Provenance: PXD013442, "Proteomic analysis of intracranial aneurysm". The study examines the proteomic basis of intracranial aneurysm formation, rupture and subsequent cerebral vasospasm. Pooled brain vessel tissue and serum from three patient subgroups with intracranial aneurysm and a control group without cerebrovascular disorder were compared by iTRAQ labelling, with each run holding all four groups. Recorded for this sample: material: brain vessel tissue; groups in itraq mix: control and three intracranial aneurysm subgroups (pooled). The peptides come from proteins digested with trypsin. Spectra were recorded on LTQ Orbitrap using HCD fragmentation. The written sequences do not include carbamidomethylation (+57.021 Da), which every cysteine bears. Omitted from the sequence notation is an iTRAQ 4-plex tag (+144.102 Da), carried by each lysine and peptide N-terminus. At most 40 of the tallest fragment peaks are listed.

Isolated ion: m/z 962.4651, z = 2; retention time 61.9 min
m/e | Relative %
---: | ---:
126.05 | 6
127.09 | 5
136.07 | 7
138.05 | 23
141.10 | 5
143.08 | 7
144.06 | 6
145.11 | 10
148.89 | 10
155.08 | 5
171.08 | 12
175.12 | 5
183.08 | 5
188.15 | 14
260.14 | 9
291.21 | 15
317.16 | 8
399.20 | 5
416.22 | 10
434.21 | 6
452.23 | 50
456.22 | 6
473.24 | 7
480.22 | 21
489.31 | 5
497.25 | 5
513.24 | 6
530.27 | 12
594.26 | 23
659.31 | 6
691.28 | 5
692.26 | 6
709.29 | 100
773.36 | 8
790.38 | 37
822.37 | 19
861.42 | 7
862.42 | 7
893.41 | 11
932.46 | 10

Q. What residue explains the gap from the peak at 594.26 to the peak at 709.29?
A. The gap is 115.03, which matches aspartate (D), residue mass 115.03.

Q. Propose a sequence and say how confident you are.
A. DGYNDIAVAAPYGGPSGR
Conf.: 0.99
Also possible: none

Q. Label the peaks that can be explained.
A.
ion	m/z
internal-GP-CO	127.09
imm(Y)	136.07
internal-AA	143.08
tag ion	145.11
internal-GP	155.08
y1	175.12
b1	260.14
b2	317.16
y4-NH3	399.20
y4	416.22
a3	452.23
y5-NH3	456.22
y5	473.24
b3	480.22
y6-NH3	513.24
y6	530.27
b4	594.26
b5-H2O	691.28
b5-NH3	692.26
b5	709.29
y8-NH3	773.36
y8	790.38
b6	822.37
y9	861.42
y9 13C	862.42
b7	893.41
y10	932.46

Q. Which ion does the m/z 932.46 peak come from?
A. At m/z 932.46 the ion is y10, which denotes the last 10 residues (AAPYGGPSGR), charge 1+.

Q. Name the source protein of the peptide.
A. Integrin alpha-IIb (ITGA2B, P08514), residues 400 to 417.

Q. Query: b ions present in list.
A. b1, b2, b3, b4, b5, b6 and b7.